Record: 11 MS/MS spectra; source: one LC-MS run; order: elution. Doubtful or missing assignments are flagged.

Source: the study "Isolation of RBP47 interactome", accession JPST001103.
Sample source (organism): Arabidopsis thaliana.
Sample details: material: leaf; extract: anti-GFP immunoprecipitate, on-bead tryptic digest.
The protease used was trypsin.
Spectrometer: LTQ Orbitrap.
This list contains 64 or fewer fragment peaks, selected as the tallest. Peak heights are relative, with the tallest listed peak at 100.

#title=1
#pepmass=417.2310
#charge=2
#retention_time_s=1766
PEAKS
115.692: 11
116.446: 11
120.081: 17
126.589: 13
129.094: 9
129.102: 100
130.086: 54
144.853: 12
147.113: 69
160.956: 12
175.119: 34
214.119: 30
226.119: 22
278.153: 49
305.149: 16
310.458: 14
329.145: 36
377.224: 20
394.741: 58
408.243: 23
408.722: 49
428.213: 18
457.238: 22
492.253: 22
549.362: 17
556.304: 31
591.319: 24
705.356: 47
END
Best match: KNVDVMK - almost certain, 99%
Annotation: y1 +K 147.11; y2 +M 278.15; y3 +V 377.22; y4 +D 492.25; y5 +V 591.32; y6 +N 705.36; b4 457.24; b5 +V 556.30; y1-H2O 129.10; y1-NH3 130.09; b2-NH3 226.12; precursor-NH3(2+) 408.72; internal-NV 214.12; internal-NVD 329.15; internal-NVDV 428.21

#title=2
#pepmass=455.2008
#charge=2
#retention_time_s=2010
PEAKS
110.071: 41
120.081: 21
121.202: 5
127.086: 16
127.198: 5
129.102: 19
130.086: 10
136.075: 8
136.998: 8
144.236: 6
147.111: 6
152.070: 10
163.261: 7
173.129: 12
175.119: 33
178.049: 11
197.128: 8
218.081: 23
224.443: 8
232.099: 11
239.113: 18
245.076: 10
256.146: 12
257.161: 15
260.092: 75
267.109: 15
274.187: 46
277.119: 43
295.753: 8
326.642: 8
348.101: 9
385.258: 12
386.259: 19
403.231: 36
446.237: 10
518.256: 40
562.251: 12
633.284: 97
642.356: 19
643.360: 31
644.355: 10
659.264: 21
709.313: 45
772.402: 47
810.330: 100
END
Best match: not identified

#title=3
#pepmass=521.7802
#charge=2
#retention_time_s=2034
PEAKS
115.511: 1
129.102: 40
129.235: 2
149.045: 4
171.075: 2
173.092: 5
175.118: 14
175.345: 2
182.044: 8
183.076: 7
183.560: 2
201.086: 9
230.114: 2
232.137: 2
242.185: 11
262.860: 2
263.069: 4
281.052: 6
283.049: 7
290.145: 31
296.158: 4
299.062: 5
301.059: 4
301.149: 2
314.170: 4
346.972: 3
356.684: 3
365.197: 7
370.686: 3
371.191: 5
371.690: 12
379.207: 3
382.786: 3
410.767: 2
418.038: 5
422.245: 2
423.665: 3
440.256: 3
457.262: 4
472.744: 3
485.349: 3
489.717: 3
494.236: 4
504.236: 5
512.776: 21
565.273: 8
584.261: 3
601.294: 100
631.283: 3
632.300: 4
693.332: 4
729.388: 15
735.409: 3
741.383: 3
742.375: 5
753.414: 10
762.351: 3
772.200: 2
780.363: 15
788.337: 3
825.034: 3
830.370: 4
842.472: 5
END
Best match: EALKPVDDR - almost certain, 99%
Annotation: y1 +R 175.12; y2 +D 290.15; y4 +VD 504.24; y5 +P 601.29; y5(2+) 301.15; y6 +K 729.39; y6(2+) 365.20; y7 +L 842.47; y8(2+) +A 457.26; b2 +EA 201.09; b3 +L 314.17; b7 753.41; y5-NH3 584.26; y6-NH3(2+) 356.68; b2-H2O 183.08; b3-H2O 296.16; b7-H2O 735.41; a2 173.09; precursor-H2O(2+) 512.78; internal-LK 242.19

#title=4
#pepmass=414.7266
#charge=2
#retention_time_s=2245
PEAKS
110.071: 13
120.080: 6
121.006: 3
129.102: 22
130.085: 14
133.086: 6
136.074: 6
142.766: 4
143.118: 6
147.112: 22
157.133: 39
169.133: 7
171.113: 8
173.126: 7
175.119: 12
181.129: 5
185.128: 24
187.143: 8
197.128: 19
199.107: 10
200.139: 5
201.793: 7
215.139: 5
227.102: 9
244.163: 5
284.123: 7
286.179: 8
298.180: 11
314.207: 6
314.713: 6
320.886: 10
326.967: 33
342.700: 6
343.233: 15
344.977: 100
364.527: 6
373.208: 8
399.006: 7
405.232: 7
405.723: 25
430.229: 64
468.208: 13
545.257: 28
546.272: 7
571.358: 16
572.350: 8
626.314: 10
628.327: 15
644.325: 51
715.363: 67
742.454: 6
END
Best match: IAVDGPEK - almost certain, 99%
Annotation: y1 +K 147.11; y3 +PE 373.21; y4 +G 430.23; y5 +D 545.26; y6 +V 644.33; y7 +A 715.36; b2 +IA 185.13; y1-H2O 129.10; y1-NH3 130.09; y6-H2O 626.31; a2 157.13; precursor-H2O(2+) 405.72; internal-AV-CO 143.12; internal-AV 171.11; internal-PE-CO 199.11; internal-PE 227.10; internal-GPE 284.12

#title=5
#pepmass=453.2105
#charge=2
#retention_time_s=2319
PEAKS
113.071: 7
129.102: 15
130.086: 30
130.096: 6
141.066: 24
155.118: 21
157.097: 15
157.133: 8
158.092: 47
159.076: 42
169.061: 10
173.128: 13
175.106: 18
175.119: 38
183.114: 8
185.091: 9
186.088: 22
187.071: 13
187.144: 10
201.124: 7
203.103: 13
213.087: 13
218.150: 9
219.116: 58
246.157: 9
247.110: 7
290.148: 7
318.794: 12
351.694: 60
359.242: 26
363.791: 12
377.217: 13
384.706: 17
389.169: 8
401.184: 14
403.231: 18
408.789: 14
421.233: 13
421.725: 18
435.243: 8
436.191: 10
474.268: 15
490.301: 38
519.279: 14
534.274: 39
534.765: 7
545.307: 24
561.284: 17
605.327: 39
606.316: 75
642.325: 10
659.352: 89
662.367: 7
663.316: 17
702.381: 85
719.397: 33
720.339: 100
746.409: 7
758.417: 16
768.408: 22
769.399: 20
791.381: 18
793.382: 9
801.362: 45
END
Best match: NAGEMLDR - almost certain, 99%
Annotation: y1 +R 175.12; y2 +D 290.15; y3 +L 403.23; y4 +M 534.27; y5 +E 663.32; y6 +G 720.34; y7 +A 791.38; b2 +NA 186.09; b2-NH3 169.06; a2 158.09
Probable co-eluting peptide: M[Oxidation]VNADLAR/2 at m/z 453.23, with y2 246.16; b2 247.11; y3 359.24; y4 474.27; y5 545.31; y6 659.35; y7 758.42

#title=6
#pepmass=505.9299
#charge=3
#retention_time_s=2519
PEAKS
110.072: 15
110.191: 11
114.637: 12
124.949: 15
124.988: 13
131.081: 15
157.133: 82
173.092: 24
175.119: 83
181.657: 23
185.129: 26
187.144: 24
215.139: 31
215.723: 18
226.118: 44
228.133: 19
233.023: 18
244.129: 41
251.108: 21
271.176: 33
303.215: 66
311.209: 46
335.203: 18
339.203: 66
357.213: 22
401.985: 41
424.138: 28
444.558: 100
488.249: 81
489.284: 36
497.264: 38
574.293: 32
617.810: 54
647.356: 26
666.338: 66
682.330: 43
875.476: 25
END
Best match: AIPSSADNIQTDKR - highly likely, 90%
Annotation: y1 +R 175.12; y2 +K 303.22; y5 +QTD 647.36; y10(2+) 574.29; y11(2+) +S 617.81; y12(2+) +P 666.34; y12(3+) 444.56; b2 +AI 185.13; a2 157.13

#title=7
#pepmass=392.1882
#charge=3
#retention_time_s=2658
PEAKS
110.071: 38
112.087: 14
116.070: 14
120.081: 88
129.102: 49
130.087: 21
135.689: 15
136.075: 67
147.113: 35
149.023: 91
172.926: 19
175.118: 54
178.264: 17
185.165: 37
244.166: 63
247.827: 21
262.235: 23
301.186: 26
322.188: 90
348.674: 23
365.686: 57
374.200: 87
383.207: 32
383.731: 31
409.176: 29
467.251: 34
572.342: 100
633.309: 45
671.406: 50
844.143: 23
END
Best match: no confident match

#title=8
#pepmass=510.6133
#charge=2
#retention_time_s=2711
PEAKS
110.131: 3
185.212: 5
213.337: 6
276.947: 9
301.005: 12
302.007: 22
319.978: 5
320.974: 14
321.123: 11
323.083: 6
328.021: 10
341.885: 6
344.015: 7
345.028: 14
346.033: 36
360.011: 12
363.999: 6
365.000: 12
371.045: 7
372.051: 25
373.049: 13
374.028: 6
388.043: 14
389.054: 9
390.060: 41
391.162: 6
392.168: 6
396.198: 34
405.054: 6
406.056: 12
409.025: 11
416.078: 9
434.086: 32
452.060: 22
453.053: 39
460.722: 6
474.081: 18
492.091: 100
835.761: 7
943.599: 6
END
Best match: unassigned

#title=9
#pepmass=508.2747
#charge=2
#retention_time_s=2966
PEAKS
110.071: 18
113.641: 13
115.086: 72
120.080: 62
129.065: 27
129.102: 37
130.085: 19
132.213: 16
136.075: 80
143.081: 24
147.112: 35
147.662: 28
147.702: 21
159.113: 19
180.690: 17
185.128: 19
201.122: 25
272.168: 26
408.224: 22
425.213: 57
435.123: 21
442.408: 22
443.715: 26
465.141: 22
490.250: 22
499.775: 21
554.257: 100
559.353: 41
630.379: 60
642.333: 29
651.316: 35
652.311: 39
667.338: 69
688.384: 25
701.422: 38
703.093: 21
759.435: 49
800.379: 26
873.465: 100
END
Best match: AAGDAAAELVK - almost certain, 99%
Annotation: y1 +K 147.11; y6 630.38; y7 +A 701.42; y9 +GD 873.47; b2 +AA 143.08; y1-H2O 129.10; y1-NH3 130.09; a2 115.09

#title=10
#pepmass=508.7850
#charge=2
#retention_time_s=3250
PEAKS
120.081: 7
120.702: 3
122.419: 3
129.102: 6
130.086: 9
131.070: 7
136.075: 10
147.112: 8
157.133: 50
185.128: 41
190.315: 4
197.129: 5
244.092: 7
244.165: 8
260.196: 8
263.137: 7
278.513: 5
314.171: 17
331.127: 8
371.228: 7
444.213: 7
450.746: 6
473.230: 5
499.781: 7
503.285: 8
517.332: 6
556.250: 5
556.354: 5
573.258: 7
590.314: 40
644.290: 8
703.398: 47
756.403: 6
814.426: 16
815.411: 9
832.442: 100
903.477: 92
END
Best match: IAELSNEIK - almost certain, 99%
Annotation: y1 +K 147.11; y2 +I 260.20; y4 +NE 503.29; y5 +S 590.31; y6 +L 703.40; y7 +E 832.44; y8 +A 903.48; b2 +IA 185.13; b3 +E 314.17; y1-H2O 129.10; y1-NH3 130.09; y3-H2O 371.23; y7-H2O 814.43; y7-NH3 815.41; a2 157.13; precursor-H2O(2+) 499.78; internal-NE 244.09; internal-SNE 331.13

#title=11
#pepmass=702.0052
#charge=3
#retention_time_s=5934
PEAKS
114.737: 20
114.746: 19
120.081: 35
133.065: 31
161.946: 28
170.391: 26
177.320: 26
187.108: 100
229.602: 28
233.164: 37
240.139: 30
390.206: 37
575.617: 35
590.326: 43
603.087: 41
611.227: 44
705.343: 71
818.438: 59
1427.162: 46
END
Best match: EHAPSIIFM[Oxidation]DEIDSIGSAR - about even, 60%
Annotation: y4 390.21; y6 +SI 590.33; y7 +D 705.34; y8 +I 818.44; F immonium 120.08